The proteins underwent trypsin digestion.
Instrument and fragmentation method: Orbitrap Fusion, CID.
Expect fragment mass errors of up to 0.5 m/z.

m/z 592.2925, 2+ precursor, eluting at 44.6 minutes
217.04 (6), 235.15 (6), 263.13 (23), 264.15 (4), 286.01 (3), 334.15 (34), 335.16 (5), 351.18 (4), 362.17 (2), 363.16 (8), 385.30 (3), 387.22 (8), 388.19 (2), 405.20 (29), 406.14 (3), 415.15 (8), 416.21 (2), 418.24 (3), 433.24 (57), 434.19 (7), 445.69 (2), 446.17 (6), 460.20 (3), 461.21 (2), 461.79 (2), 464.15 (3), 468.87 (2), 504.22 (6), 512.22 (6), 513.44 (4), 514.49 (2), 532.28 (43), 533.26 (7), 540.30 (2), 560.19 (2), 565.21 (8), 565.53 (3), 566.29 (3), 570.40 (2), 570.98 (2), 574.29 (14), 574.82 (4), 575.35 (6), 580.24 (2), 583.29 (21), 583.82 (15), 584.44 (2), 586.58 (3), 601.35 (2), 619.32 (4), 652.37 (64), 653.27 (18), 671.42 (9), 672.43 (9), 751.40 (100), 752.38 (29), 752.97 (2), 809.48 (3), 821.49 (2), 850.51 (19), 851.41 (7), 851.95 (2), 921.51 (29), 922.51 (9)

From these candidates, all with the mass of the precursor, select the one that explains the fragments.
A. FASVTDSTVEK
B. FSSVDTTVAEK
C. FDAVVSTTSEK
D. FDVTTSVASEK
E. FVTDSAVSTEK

Result: C, FDAVVSTTSEK. Matched fragment ions of the b and y series: 2 for A, 2 for B, 14 for C, 8 for D and 3 for E.

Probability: 0.99
Assignments:
235.15  a2
263.13  b2
334.15  b3
363.16  y3
405.20  a4
415.15  b4-H2O
433.24  b4
434.19  b4 isotope
464.15  y4
532.28  b5
533.26  b5 isotope
565.21  y5
583.29  parent-H2O²⁺
601.35  b6-H2O
619.32  b6
652.37  y6
653.27  y6 isotope
751.40  y7
752.38  y7 isotope
821.49  b8
850.51  y8
851.41  y8 isotope
921.51  y9
922.51  y9 isotope